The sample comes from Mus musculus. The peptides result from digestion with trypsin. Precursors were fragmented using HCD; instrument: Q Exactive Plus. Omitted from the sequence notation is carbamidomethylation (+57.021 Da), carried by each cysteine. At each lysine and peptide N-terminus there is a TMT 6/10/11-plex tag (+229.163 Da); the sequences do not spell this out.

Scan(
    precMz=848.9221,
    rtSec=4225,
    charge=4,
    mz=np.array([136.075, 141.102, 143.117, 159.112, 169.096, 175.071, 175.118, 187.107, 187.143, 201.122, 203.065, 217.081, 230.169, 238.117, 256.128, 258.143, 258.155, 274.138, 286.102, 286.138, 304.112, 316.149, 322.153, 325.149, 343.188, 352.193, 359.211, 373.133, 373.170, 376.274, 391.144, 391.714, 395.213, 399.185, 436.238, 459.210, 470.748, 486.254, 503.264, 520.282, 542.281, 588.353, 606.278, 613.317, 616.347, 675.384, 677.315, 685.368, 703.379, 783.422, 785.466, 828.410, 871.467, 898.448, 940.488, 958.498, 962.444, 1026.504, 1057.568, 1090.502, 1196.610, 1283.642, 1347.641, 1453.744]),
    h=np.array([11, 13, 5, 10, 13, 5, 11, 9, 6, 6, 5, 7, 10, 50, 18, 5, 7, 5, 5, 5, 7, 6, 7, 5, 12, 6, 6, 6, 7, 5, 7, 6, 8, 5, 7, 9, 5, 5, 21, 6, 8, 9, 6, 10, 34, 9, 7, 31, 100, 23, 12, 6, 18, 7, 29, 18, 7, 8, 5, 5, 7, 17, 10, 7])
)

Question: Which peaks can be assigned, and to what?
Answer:
  175.118 y1+
  322.153 y2+
  459.210 y3+
  606.278 y4+
  677.315 y5+
  962.444 y8+
  1090.502 y9+
  1347.641 y12+
  359.211 b1+
  503.264 b3+
  616.347 b4+
  703.379 b5+
  871.467 b7+
  958.498 b8+
  1057.568 b9+
  258.155 y2-CH4SO+
  395.213 y3-CH4SO+
  542.281 y4-CH4SO+
  613.317 y5-CH4SO+
  783.422 y7-CH4SO+
  898.448 y8-CH4SO+
  1026.504 y9-CH4SO+
  1196.610 y11-CH4SO+
  1283.642 y12-CH4SO+
  1453.744 y14-CH4SO+
  685.368 b5-H2O+
  940.488 b8-H2O+
  588.353 a4+
  675.384 a5+
  141.102 internal PA-CO
  159.112 internal SV-CO
  169.096 internal PA
  175.071 internal SS
  187.107 internal SV
  201.122 internal SL
  203.065 internal SD
  217.081 internal DT
  238.117 internal SPA-H2O
  256.128 internal SPA
  258.143 internal GSL
  274.138 internal SVS
  286.102 internal SDT-H2O
  286.138 internal DLG
  304.112 internal SDT
  316.149 internal LSD
  373.170 internal SDLG
  391.144 internal SSDT
  230.169 intact tag

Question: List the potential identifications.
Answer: EGSLSPASVSSDTLSDLGISGLQDGLAFHM[+15.9949]R, 99%